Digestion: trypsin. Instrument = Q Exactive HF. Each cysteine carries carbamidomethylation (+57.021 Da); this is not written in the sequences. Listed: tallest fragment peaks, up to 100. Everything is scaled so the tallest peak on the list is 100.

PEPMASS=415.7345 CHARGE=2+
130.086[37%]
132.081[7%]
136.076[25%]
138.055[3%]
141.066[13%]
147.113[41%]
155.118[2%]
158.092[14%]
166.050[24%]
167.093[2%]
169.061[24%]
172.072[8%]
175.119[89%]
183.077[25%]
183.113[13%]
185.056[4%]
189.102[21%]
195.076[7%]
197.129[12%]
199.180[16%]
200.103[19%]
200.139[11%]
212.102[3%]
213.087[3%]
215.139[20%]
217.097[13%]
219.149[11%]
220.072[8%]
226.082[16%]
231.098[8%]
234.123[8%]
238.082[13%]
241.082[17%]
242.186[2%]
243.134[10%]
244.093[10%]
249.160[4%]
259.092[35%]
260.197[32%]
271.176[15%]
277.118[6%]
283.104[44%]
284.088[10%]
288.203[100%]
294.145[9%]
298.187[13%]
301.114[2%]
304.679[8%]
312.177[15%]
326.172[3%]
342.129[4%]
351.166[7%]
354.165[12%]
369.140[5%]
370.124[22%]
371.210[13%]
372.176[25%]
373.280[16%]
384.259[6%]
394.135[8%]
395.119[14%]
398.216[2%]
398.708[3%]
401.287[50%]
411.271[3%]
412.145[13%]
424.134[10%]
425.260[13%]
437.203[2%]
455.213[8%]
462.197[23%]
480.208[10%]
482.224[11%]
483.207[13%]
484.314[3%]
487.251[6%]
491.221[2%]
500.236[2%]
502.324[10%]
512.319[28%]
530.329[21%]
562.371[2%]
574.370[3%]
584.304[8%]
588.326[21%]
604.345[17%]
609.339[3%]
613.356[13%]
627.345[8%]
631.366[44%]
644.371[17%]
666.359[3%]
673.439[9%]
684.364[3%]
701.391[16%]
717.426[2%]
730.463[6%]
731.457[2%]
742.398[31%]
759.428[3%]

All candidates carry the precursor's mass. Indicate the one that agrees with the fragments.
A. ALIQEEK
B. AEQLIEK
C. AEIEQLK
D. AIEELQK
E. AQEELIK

It is E, AQEELIK.

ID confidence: 99%
Fragment assignments:
y1-NH3: 130.086
y1: 147.113
b2-NH3: 183.077
b2: 200.103
y2-H2O: 242.186
y2: 260.197
EEL-H2O internal: 354.165
y6-H2O^2: 371.210
EEL internal: 372.176
y3: 373.280
y4-H2O: 484.314
QEEL internal: 500.236
y4: 502.324
y5-H2O: 613.356
y5: 631.366
y6-NH3: 742.398
y6: 759.428
Probably co-isolated: EGNEIIR, charge 2, m/z 415.72; its peaks: y1 175.119, y2 288.203, b3 301.114, y3 401.287, y4 530.329, y5 644.371, y6 701.391